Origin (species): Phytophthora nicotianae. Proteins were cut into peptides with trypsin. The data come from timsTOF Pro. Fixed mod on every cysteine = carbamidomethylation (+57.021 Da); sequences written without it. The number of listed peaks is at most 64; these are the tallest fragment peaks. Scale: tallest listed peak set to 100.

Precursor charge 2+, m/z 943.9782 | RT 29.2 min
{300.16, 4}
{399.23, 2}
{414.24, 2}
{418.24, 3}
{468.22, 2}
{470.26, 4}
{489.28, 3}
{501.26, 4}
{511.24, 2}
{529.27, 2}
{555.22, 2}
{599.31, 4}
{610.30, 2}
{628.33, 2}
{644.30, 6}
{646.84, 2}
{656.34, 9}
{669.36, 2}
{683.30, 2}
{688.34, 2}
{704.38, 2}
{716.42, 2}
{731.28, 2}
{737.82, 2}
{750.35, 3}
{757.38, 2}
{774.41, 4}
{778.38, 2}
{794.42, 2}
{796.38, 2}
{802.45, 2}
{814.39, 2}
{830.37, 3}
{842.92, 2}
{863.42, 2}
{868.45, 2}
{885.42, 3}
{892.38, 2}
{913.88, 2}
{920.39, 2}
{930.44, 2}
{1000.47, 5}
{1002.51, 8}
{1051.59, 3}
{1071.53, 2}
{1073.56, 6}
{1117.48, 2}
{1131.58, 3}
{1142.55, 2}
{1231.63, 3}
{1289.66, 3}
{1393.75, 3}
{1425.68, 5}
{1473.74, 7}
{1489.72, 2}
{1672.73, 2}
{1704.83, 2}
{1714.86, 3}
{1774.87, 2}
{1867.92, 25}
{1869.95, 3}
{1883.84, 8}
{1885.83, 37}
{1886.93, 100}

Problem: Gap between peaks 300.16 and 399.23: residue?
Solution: For a gap of 99.07, the match is valine (V), with residue mass 99.07.

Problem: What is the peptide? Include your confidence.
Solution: IADVAEGGTADIDAAVTAAR - secure, 99%

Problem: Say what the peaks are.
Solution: 656.34 is b7, 1002.51 is y10, 1073.56 is y11, 1000.47 is b11, 774.41 is y8, 470.26 is b5, 599.31 is b6, 300.16 is b3, 418.24 is y4, 885.42 is b10, 1231.63 is y13, 796.38 is b9-H2O, 814.39 is b9, 757.38 is y8-NH3, 399.23 is b4, 842.92 is y18-H2O 2+

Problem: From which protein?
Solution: Aldehyde dehydrogenase (AM587_10001702, A0A0W8CKN5), residues 74 to 93; number of other genes with the same peptide: 4.

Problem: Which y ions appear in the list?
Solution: y4, y8, y10, y11 and y13.